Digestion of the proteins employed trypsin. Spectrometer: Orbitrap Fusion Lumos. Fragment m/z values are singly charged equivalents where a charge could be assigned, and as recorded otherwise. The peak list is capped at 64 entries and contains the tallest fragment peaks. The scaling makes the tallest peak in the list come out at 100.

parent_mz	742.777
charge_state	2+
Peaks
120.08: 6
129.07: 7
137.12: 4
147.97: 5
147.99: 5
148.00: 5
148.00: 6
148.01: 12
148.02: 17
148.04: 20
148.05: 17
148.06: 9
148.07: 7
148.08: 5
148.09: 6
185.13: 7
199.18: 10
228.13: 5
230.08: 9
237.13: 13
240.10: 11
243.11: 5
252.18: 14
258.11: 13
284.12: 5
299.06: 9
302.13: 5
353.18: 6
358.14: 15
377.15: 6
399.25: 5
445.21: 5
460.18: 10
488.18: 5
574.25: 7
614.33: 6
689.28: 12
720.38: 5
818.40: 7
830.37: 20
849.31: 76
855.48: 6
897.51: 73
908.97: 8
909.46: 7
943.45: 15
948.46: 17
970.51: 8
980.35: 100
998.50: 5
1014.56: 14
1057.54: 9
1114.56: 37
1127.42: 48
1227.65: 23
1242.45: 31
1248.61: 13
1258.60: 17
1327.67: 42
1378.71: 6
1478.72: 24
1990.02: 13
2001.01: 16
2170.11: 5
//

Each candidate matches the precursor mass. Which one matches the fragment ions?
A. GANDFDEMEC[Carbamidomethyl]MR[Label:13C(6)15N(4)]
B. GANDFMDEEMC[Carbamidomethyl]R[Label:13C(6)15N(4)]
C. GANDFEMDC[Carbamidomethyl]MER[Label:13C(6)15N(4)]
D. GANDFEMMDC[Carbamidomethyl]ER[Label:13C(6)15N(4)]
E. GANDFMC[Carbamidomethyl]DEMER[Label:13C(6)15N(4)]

Selected: E, GANDFMC[Carbamidomethyl]DEMER[Label:13C(6)15N(4)]. Per candidate, the matched b and y ions number 7 for A, 8 for B, 8 for C, 7 for D and 11 for E.

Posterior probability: 0.99
Matched peaks: y7 (980.35) | y6 (849.31) | y8 (1127.42) | y9 (1242.45) | b4 (358.14) | y5 (689.28) | y1 (185.13) | y4 (574.25) | b2 (129.07) | internal NDF (377.15) | Imm-F (120.08) | y3 (445.21) | b3 (243.11) | b5-17 (488.18)